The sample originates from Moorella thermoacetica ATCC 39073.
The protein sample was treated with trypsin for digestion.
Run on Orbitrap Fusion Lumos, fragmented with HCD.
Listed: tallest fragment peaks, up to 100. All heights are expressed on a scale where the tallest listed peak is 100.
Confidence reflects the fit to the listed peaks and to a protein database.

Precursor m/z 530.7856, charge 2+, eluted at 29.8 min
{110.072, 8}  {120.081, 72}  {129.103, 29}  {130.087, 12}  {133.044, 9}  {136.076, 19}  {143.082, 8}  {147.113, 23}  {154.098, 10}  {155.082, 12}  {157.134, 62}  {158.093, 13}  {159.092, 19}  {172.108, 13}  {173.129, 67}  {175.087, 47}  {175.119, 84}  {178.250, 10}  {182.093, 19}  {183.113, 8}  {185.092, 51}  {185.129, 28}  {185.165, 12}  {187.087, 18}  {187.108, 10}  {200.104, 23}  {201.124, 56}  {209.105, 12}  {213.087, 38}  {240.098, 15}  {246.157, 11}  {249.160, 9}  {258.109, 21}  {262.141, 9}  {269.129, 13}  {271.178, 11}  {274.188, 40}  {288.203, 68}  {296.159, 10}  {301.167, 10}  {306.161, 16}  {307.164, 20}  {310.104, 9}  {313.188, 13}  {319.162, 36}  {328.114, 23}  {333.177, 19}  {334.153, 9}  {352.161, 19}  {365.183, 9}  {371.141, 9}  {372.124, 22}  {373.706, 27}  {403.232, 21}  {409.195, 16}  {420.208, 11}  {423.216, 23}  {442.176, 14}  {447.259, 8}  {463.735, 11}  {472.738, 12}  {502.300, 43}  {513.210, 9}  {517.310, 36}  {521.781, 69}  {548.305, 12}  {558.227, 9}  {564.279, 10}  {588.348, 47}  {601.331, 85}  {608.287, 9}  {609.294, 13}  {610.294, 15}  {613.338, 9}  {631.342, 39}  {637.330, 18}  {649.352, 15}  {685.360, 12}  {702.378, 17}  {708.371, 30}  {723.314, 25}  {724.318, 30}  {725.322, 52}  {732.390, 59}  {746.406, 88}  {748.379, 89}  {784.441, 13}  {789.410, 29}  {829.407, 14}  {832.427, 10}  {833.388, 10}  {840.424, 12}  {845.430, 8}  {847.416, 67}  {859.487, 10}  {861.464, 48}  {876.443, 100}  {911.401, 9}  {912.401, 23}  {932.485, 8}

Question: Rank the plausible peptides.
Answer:
  QAIC(cam)ASLAAR (90%)

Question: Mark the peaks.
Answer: 133.044 is imm(C(cam)), 158.093 is y1-17, 172.108 is a2, 175.119 is y1, 182.093 is b2-18, 200.104 is b2, 246.157 is y2, 296.159 is b3-17, 313.188 is b3, 517.310 is y5, 521.781 is precursor-18^2+, 588.348 is y6, 748.379 is y7, 861.464 is y8

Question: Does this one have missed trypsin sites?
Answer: There are none.